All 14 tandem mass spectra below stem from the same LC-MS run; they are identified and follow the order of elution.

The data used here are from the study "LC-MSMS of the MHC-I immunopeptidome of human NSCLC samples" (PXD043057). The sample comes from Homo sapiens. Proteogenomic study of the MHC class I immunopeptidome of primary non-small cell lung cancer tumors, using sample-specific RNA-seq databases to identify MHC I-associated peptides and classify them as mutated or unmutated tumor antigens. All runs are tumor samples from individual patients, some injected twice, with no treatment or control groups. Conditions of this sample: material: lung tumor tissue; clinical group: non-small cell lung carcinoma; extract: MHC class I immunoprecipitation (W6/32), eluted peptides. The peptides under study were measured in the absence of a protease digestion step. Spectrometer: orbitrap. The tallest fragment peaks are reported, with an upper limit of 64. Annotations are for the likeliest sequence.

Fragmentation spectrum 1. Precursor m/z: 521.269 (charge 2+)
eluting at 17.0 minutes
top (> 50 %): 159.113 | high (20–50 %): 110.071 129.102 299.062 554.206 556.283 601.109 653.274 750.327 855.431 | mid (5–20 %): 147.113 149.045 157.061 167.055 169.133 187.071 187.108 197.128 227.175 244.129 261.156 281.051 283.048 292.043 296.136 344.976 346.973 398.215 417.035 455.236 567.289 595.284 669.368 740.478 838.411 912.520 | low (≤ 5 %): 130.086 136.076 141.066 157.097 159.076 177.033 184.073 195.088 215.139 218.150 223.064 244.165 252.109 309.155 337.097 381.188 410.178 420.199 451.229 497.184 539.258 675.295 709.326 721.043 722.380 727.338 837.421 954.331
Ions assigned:
y1	147.11
y2	261.16
y3	398.22
y4	455.24
y5	556.28
y6	669.37
y8	855.43
b2	187.11
b3	244.13
y1-H2O	129.10
y1-NH3	130.09
y3-NH3	381.19
y5-NH3	539.26
y8-H2O	837.42
y8-NH3	838.41
a2	159.11
internal TG-H2O	141.07
internal VG	157.10
internal TG	159.08
internal GE	187.07
internal GH	195.09
internal IT-H2O	197.13
internal IT	215.14
internal HN	252.11
internal TGH	296.14
internal TGHN	410.18
Imm-H	110.07
Peptide call: SVGEITGHNK [0.99]
Monoisotopic mass: 1040.5251 Da
Share of listed intensity explained: 52%
Neutral mass: 1040.523 Da
Order taken from the database: S1-V2

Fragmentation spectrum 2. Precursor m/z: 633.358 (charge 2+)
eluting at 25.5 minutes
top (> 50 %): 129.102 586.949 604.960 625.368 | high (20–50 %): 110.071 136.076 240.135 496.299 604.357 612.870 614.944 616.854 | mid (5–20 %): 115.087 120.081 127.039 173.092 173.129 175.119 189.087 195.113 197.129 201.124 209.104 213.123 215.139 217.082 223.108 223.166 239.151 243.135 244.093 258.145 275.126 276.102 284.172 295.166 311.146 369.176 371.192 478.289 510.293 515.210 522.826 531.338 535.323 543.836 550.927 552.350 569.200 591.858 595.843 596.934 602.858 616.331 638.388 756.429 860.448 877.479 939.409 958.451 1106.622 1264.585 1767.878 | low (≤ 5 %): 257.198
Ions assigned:
y2	295.17
y4	510.29
y5	638.39
b2	258.15
b6	756.43
y7-H2O	877.48
b2-H2O	240.14
Imm-Y	136.08
Peptide call: KELEQKKSYL [0.90]
Monoisotopic mass: 1264.7027 Da
Share of listed intensity explained: 9%
Neutral mass: 1264.701 Da
Order taken from the database: K1-E2, L3-Q5, K7-S8, Y9-L10

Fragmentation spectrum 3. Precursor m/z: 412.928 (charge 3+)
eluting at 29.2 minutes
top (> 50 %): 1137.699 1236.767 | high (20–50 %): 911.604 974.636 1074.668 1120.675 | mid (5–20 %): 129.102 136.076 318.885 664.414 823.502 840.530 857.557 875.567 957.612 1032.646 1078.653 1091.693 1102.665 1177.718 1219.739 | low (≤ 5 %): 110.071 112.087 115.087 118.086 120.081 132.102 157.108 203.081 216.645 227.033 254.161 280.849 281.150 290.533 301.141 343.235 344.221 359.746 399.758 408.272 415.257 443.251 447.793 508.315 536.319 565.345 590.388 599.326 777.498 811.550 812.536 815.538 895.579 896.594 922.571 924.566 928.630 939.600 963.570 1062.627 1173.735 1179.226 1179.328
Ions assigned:
y1	118.09
y2	281.15
y4	536.32
y5	664.41
y6	777.50
y7	924.57
b2++	157.11
b6	857.56
b3-NH3	443.25
b6-NH3	840.53
b7-NH3	939.60
b8-NH3	1102.67
parent	1236.77
Imm-R-NH3	112.09
Imm-F	120.08
Imm-Y	136.08
Peptide call: RRFIKRVYV [0.90]
Monoisotopic mass: 1235.7615 Da
Share of listed intensity explained: 28%
Neutral mass: 1235.762 Da
Order taken from the database: none

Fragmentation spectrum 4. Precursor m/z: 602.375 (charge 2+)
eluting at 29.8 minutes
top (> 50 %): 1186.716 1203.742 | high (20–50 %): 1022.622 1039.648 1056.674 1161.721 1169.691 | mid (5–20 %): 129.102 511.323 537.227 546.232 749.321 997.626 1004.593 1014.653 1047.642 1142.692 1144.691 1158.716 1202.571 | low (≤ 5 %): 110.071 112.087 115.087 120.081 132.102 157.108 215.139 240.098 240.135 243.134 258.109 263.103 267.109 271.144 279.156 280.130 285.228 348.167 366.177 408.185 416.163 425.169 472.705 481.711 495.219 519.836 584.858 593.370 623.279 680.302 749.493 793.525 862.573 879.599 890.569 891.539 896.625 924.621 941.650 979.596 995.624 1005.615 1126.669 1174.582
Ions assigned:
y2	280.13
y7	891.54
y8	1047.64
b7	924.62
b8++	519.84
y2-NH3	263.10
b6-H2O	793.53
b8-NH3++	511.32
a7	896.63
parent-H2O++	593.37
parent	1203.74
Imm-R-NH3	112.09
Imm-F	120.08
Peptide call: RRLRKTLNF [0.90]
Monoisotopic mass: 1202.7360 Da
Share of listed intensity explained: 24%
Neutral mass: 1202.735 Da
Order taken from the database: L3-L7

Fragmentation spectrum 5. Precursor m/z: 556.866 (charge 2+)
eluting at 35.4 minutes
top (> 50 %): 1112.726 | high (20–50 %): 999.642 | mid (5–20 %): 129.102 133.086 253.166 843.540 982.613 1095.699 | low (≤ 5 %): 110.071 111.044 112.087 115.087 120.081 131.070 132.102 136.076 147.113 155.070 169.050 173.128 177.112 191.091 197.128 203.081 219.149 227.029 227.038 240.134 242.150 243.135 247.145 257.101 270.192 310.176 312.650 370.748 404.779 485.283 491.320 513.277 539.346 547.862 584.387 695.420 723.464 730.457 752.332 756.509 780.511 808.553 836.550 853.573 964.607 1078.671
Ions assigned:
y1	132.10
y6	756.51
y7	843.54
y8	999.64
b2	270.19
b5	584.39
b6++	370.75
b7	853.57
b8++	491.32
y2-H2O	242.15
y2-NH3	243.14
y8-NH3	982.61
b2-NH3	253.17
b6-NH3	723.46
b7-NH3	836.55
b8-NH3	964.61
parent-H2O++	547.86
parent	1112.73
Imm-R-NH3	112.09
Peptide call: IRSVKRLQL [0.99]
Monoisotopic mass: 1111.7190 Da
Share of listed intensity explained: 70%
Neutral mass: 1111.717 Da
Order taken from the database: V4-K5

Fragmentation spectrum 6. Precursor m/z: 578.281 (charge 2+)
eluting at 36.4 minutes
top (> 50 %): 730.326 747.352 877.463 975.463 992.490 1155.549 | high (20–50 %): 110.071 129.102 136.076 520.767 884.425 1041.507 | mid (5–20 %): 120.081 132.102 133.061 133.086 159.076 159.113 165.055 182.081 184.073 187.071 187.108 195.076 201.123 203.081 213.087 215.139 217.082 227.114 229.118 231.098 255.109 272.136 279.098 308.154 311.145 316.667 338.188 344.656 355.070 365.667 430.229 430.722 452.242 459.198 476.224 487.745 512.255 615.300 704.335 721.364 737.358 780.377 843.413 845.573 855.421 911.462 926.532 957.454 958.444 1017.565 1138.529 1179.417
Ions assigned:
y1	182.08
y6	737.36
y7	884.43
y8++	520.77
b2	272.14
b4	476.22
b5++	316.67
b6	747.35
b7++	430.72
b8++	487.75
y2-NH3	279.10
y8-NH3++	512.26
b2-NH3	255.11
b4-NH3	459.20
b5-NH3	615.30
b5-NH3++	308.15
b6-NH3	730.33
b6-NH3++	365.67
b7-NH3	843.41
b8-NH3	957.45
parent	1155.55
Imm-F	120.08
Imm-Y	136.08
Peptide call: DRFGRDLNY [0.99]
Monoisotopic mass: 1154.5469 Da
Share of listed intensity explained: 47%
Neutral mass: 1154.547 Da
Order taken from the database: none

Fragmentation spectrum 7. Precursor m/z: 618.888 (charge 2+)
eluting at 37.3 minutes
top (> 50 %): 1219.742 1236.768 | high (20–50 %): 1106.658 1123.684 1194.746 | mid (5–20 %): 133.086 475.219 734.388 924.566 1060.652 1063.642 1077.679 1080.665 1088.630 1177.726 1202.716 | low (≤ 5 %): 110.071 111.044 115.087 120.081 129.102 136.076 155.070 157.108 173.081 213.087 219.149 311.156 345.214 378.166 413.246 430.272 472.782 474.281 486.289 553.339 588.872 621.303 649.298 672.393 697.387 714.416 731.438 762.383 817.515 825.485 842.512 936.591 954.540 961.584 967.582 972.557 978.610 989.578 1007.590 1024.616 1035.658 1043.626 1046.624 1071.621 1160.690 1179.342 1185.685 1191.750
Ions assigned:
y7	924.57
y8	1080.67
b5	731.44
b6++	430.27
b8++	553.34
y8-NH3	1063.64
b5-NH3	714.42
b6-NH3	842.51
b7-NH3	989.58
parent	1236.77
Imm-F	120.08
Imm-Y	136.08
Peptide call: RRYVRKFVL [0.90]
Monoisotopic mass: 1235.7615 Da
Share of listed intensity explained: 31%
Neutral mass: 1235.761 Da
Order taken from the database: Y3-R5, F7-V8

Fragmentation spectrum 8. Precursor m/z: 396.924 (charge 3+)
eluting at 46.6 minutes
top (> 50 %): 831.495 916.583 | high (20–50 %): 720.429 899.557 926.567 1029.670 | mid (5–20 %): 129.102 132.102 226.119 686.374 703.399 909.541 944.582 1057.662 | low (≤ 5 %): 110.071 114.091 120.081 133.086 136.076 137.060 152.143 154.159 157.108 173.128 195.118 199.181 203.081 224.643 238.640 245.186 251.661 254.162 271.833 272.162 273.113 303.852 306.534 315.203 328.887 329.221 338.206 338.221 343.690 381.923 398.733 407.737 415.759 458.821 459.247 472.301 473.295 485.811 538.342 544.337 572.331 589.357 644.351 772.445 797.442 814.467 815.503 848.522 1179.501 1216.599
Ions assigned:
y1	132.10
y2	245.19
b2++	157.11
b3++	238.64
b4	589.36
b5	703.40
b6	831.50
b7	944.58
b8	1057.66
y1-H2O	114.09
b3-NH3	459.25
b4-NH3	572.33
b5-NH3	686.37
b5-NH3++	343.69
b6-NH3	814.47
b6-NH3++	407.74
b7-H2O	926.57
a7	916.58
a8	1029.67
Imm-Y	136.08
Peptide call: RRYLNKILI [0.99]
Monoisotopic mass: 1187.7503 Da
Share of listed intensity explained: 70%
Neutral mass: 1187.750 Da
Order taken from the database: none

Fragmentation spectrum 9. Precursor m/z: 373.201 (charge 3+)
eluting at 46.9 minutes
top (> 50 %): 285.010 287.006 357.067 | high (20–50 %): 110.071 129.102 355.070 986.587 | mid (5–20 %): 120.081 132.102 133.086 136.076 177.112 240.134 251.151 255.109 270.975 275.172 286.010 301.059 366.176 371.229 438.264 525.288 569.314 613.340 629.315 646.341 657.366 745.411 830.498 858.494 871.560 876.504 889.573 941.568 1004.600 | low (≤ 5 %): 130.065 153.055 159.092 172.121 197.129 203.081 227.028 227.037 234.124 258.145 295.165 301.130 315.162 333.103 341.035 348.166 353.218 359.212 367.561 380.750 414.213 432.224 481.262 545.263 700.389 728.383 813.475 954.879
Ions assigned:
y1	132.10
y2	295.17
y3	432.22
b2	258.15
b3	371.23
y3-H2O	414.21
b2-H2O	240.13
b3-H2O	353.22
b3-H2O++	177.11
Imm-H	110.07
Imm-Y	136.08
Peptide call: KEISDLHYL [0.90]
Monoisotopic mass: 1116.5815 Da
Share of listed intensity explained: 12%
Neutral mass: 1116.581 Da
Order taken from the database: K1-E2, S4-L6

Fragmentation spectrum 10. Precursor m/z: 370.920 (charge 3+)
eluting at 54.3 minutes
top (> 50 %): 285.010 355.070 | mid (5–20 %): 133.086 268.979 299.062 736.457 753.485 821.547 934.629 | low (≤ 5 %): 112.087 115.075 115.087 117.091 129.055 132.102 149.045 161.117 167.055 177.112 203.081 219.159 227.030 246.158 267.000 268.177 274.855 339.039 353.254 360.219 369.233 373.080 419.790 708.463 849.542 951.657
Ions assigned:
y1	132.10
b6	753.49
b2-NH3	268.18
b6-NH3	736.46
b7-NH3	849.54
Imm-R-NH3	112.09
Peptide call: KRQALRLLL [0.90]
Monoisotopic mass: 1109.7397 Da
Share of listed intensity explained: 12%
Neutral mass: 1109.738 Da
Order taken from the database: K1-R6

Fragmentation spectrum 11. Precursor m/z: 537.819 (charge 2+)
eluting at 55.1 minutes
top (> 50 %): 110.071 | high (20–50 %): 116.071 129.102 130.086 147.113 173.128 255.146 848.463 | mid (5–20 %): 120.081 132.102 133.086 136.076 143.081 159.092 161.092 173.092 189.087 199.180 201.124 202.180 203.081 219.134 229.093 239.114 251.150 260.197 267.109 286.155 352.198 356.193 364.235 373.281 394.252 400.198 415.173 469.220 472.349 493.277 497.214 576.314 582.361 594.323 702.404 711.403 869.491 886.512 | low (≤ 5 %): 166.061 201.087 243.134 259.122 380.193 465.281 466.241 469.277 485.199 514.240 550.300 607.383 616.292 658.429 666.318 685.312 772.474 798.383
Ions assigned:
y2	255.15
y3	356.19
y4	469.28
y5	582.36
y6	711.40
y7	848.46
b3	364.24
b4	493.28
a2	199.18
a4	465.28
internal LTH	352.20
internal LHE	380.19
Imm-H	110.07
Peptide call: LLHELLTHV [0.99]
Monoisotopic mass: 1073.6233 Da
Share of listed intensity explained: 33%
Neutral mass: 1073.623 Da
Order taken from the database: H8-V9

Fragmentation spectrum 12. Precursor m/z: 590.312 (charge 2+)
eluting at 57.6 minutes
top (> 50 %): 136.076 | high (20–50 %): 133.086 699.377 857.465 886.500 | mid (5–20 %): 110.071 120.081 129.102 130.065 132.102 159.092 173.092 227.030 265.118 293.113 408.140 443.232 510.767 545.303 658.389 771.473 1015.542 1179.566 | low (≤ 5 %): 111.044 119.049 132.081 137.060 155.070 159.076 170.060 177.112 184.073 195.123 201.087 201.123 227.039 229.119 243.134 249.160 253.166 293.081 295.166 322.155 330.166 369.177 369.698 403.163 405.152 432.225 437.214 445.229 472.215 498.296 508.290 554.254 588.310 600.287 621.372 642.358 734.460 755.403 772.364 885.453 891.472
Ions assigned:
y1	132.10
y2	295.17
b2	201.09
b4	472.22
b6	699.38
b7	885.45
b7++	443.23
b5-NH3	554.25
a2	173.09
a7	857.47
Imm-Y	136.08
Imm-W	159.09
Peptide call: AEDRVKWYL [0.98]
Monoisotopic mass: 1178.6084 Da
Share of listed intensity explained: 42%
Neutral mass: 1178.609 Da
Order taken from the database: A1-E2, D3-R4, V5-K6

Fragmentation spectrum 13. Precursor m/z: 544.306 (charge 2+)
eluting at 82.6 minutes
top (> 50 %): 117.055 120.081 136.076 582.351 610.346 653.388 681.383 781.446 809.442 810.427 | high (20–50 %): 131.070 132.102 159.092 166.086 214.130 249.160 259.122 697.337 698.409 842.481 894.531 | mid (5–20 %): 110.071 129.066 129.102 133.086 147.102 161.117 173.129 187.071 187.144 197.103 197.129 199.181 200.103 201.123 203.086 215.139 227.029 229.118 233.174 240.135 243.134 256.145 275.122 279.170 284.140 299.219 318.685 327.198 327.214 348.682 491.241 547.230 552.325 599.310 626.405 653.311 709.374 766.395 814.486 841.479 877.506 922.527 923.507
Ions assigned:
y1	166.09
y2	279.17
b2	214.13
b3	327.21
b5	610.35
b6	681.38
b7	809.44
b8	922.53
b2-NH3	197.10
a3	299.22
a5	582.35
a6	653.39
a7	781.45
a8	894.53
Imm-F	120.08
Imm-W	159.09
Peptide call: GRLPWAQLF [0.99]
Monoisotopic mass: 1086.5974 Da
Share of listed intensity explained: 47%
Neutral mass: 1086.597 Da
Order taken from the database: G1-R2, P4-W5

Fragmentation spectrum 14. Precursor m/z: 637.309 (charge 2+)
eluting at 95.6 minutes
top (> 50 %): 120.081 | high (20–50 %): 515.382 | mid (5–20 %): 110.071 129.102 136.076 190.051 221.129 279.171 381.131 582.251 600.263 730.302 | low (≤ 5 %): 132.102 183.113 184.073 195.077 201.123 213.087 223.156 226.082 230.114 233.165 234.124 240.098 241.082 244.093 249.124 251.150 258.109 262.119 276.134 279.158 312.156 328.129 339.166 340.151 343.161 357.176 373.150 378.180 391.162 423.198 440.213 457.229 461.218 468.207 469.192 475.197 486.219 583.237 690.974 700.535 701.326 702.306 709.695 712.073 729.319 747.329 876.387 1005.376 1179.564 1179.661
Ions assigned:
y1	132.10
y2	279.17
b2	258.11
b3	357.18
b4	486.22
b5	600.26
b6	747.33
b2-H2O	240.10
b2-NH3	241.08
b3-H2O	339.17
b3-NH3	340.15
b4-H2O	468.21
b4-NH3	469.19
b5-H2O	582.25
b5-NH3	583.24
b6-H2O	729.32
b6-NH3	730.30
b7-H2O	876.39
a2	230.11
internal FT-CO	221.13
internal EN-H2O	226.08
internal NF-CO	234.12
internal EN	244.09
internal FT	249.12
internal NF	262.12
internal VEN	343.16
internal ENF-H2O	373.15
internal ENF	391.16
Imm-F	120.08
Peptide call: QEVENFFTFL [0.99]
Monoisotopic mass: 1272.6027 Da
Share of listed intensity explained: 62%
Neutral mass: 1272.603 Da
Order taken from the database: Q1-E2, F7-T8